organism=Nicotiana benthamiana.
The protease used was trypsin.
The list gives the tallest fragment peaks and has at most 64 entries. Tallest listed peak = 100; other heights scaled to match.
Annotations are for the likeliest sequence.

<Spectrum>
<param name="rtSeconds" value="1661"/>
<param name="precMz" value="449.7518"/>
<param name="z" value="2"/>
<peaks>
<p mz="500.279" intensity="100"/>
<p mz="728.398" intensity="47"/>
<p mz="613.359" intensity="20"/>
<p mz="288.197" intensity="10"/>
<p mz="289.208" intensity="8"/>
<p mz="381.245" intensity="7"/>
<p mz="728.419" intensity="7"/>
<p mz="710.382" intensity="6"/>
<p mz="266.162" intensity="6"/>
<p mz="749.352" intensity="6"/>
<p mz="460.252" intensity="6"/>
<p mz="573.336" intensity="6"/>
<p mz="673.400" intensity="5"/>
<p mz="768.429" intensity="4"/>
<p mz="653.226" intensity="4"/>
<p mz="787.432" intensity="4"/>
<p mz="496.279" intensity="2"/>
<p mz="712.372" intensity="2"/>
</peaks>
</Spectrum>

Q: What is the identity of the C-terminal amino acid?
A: Arginine (R).

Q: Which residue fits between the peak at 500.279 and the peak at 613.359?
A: The gap comes to 113.080. The residue that fits is leucine or isoleucine (L/I), residue mass 113.084.

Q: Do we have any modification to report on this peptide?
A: The answer is no.

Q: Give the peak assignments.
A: 496.279 b5, 500.279 y4, 613.359 y5, 710.382 y6-H2O, 728.398 y6

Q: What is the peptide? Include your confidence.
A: GLDIPDIR
Assignment confidence: 99%

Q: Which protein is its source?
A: RNA helicase (LOC104217693, A0A1U7VMW2, Nicotiana sylvestris), residues 794 to 801; number of other genes with the same peptide: 2.

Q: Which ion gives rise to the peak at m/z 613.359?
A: The peak at m/z 613.359 belongs to y5, i.e. the last 5 residues (IPDIR), charge 1+.

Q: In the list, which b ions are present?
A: b5.

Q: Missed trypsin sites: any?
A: None were missed.